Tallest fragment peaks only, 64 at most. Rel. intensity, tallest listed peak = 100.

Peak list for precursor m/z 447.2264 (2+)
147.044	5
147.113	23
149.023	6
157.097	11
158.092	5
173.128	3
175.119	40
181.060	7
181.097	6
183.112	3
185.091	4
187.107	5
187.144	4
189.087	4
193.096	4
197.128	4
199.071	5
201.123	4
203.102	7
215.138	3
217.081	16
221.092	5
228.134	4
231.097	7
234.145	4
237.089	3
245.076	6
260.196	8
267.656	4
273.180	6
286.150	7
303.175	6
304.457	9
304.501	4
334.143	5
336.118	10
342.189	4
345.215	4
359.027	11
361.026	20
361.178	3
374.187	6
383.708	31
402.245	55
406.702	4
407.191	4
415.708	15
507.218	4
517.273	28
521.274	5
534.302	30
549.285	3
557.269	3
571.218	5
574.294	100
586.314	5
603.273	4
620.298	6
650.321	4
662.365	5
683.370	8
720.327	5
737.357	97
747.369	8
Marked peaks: 175.119 is y(1), 303.175 is y(2), 402.245 is y(3), 517.273 is y(4), 574.294 is y(5), 737.357 is y(6), 157.097 is b(2), 158.092 is y(1)-NH3, 286.150 is y(2)-NH3, 557.269 is y(5)-NH3, 720.327 is y(6)-NH3, 193.096 is int(YG-CO), 221.092 is int(YG), 228.134 is int(VQ), 336.118 is int(YGD)
First choice: GVYGDVQR (0.99)
Elemental formula: C38H60N12O13
Calculated monoisotopic mass: 892.4403 Da
Precursor mass error: -2.3 ppm
Matched intensity: 52%
Cleavages seen: 6 of 7
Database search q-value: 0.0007
Precursor neutral mass: 892.438 Da

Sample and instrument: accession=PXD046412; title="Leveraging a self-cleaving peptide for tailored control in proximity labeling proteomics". Biological source: Homo sapiens. Sample conditions: material: cells; extract: streptavidin pull-down of biotinylated proteins. The sample was digested using trypsin. The mass spectrometer was Q Exactive HF. Multiply charged fragments may be listed at their singly charged m/z, since the data were charge-deconvoluted.